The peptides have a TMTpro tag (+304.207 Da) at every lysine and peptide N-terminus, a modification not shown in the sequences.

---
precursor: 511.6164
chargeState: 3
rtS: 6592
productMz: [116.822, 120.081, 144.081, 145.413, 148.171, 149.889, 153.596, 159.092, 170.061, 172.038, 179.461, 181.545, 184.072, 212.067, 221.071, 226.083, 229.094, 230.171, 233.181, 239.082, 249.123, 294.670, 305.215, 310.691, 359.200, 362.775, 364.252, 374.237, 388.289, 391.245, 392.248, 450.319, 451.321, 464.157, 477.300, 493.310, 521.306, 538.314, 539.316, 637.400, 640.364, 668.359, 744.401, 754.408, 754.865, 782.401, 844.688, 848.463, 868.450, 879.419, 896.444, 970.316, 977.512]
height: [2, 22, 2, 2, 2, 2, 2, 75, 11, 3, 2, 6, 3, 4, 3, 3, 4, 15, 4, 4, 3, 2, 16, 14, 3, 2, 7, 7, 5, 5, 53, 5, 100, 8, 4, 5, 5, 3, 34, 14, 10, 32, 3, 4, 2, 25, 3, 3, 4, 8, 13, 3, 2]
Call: SFENNWK (confidence 0.99)
Modified residues: only the fixed ones
Theoretical neutral mass: 1531.8280 Da
Bond coverage: 6 of 6
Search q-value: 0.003
Protein match: ATP-dependent 6-phosphofructokinase, liver type (Pfkl, P12382)
Location: 377-383
Species: Mus musculus
Order not fixed by the main ion series: none
Matched peaks: y(1) 451.32, y(2) 637.40, b(1) 392.25, b(2) 539.32, b(3) 668.36, b(4) 782.40, b(5) 896.44, y(2)-NH3 2+ 310.69, y(4)-NH3 848.46, y(5)-NH3 977.51, b(2)-H2O 521.31, b(5)-NH3 879.42, a(1) 364.25, a(3) 640.36, a(4) 754.41, a(5) 868.45, int NN 229.09, immonium F 120.08, immonium W 159.09, tag ion 305.22

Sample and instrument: In terms of species, the sample is from Mus musculus. The sample: strain: Ts65Dn x B6C3F1 offspring; material: cerebral cortex synaptic fraction; extract: Triton-insoluble synaptic fraction. The proteins underwent trypsin digestion. Acquisition was done on Orbitrap Fusion.